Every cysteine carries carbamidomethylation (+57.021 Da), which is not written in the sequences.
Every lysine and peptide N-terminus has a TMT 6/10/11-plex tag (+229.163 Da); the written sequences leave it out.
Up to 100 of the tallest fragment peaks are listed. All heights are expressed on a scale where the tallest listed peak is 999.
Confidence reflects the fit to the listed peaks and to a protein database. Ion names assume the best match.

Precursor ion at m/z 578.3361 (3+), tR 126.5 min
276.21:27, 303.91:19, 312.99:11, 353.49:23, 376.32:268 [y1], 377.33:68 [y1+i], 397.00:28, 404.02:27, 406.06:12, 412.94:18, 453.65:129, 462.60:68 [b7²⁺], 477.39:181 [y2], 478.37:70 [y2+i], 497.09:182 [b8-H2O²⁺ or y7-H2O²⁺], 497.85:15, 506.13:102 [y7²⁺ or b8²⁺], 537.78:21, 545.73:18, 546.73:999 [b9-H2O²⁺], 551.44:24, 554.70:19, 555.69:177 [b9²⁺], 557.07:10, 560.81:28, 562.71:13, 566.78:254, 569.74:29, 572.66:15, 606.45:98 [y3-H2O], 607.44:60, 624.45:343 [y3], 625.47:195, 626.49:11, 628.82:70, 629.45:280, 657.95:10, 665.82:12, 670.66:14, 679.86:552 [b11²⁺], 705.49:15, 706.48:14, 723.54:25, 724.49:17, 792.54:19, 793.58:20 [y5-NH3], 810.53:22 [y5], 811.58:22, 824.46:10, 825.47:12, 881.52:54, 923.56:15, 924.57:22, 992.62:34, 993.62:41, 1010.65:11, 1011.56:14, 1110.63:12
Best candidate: TAGTYTVSVFTK
Probability correct: 99%
Formula: C74[13C]8H131N15[15N]2O23
Theoretical neutral mass: 1731.9813 Da
Explained intensity: 65%
Bond coverage: 4 of 11
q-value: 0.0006
Source protein: Tyrosine-protein kinase ITK/TSK (ITK, Q08881)
Residues: 269-280
Protein's organism: Homo sapiens
Measured neutral mass: 1731.986 Da
Order taken from the database: T1-V7, S8-V9

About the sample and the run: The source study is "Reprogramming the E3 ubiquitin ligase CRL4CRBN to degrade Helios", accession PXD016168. Sample: Homo sapiens. Experimental condition: run type: fraction series; strain: Jurkat; material: cells; health: T-cell acute lymphoblastic leukemia cell line; time: 4 hours; tmt channels: vehicle (DMSO) x3, ALV1 1 µM, ALV2 1 µM; fraction: 13. Digestion was done with trypsin. Fragmentation was carried out by CID, with Orbitrap Fusion Lumos as the instrument. The fragment scans are low resolution (about ±0.5 m/z).